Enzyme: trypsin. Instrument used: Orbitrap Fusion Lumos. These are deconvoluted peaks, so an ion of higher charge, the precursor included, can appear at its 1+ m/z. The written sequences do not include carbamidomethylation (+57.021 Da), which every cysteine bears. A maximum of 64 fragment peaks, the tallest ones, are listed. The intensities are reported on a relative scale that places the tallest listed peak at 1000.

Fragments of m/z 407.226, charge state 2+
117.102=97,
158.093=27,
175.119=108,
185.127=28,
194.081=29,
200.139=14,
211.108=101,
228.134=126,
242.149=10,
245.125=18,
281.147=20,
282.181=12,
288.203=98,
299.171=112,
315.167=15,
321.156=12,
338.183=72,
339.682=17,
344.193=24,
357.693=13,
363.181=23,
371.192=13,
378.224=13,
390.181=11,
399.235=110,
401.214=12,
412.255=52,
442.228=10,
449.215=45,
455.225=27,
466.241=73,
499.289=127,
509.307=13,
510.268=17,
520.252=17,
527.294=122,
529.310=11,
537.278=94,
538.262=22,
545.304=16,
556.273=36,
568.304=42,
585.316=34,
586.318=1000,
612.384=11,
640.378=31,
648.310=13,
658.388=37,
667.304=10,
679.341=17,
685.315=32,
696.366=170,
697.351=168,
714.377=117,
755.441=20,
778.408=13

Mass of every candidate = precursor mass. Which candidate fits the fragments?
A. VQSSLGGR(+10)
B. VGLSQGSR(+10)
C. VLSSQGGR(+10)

Option A.

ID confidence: 99%
Fragment annotation:
185.127,y1
200.139,a2
211.108,b2-17
228.134,b2
242.149,y2
299.171,y3
315.167,b3
357.693,y7^2
412.255,y4
499.289,y5
568.304,y6-18
586.318,y6
696.366,y7-18
697.351,y7-17
714.377,y7